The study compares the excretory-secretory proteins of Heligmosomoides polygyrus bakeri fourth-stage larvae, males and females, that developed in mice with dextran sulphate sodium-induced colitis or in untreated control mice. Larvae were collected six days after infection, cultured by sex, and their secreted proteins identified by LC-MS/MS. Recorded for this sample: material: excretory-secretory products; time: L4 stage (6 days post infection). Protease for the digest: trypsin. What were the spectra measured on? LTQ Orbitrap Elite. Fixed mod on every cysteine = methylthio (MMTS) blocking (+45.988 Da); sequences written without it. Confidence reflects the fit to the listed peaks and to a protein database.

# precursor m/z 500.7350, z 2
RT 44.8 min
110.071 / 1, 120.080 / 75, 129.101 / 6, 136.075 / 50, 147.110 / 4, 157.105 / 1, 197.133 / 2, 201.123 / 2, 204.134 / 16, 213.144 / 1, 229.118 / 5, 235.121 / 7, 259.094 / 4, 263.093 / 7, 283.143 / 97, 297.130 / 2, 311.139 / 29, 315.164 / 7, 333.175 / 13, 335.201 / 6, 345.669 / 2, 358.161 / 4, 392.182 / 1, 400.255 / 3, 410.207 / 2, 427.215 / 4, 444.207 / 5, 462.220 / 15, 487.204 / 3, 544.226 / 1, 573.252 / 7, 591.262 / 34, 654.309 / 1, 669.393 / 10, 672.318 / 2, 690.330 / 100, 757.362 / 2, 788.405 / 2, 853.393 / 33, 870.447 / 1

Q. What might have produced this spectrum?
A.
#1 FYVEEEGK (99%)

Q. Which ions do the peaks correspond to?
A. y1+ (147.110); y2+ (204.134); y3+ (333.175); y4+ (462.220); y5+ (591.262); y6+ (690.330); y6++ (345.669); y7+ (853.393); b2+ (311.139); b3+ (410.207); y1-H2O+ (129.101); y3-H2O+ (315.164); y4-H2O+ (444.207); y5-H2O+ (573.252); y6-H2O+ (672.318); a2+ (283.143); int VE-CO (201.123); int VE (229.118); int EE (259.094); int VEE (358.161); int YVE (392.182); int VEEE (487.204); imm(F) (120.080); imm(Y) (136.075)

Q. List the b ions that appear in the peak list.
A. b2 and b3.

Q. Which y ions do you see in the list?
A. y1, y2, y3, y4, y5, y6 and y7.